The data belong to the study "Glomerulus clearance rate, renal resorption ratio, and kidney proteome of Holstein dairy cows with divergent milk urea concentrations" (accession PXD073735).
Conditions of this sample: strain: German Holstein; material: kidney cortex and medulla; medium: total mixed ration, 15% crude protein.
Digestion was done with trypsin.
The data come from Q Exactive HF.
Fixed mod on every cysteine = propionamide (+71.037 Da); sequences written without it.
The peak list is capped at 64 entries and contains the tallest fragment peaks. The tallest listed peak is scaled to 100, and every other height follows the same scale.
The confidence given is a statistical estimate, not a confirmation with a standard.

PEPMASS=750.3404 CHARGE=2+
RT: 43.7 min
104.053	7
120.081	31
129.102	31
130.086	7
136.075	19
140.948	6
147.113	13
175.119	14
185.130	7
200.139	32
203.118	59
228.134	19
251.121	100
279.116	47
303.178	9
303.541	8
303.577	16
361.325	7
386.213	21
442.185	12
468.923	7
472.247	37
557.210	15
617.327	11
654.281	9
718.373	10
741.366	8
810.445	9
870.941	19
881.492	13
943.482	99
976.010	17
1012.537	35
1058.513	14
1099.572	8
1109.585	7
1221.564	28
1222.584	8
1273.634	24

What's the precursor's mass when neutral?
Using (m/z − 1.00728) × 2, the mass is 1498.666 Da.

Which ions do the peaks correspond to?
imm M = 104.053, imm F = 120.081, y1-18 = 129.102, y1-17 = 130.086, imm Y = 136.075, y1 = 147.113, int(NI-28) = 200.139, int(NI) = 228.134, a2 = 251.121, b2 = 279.116, b3 = 442.185, y8^2 = 472.247, b4 = 557.210, y5 = 617.327, y6 = 718.373, y8 = 943.482, y9 = 1058.513, y10 = 1221.564

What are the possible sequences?
1. FMYDPQTDQNIK: 0.90

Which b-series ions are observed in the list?
b2, b3 and b4.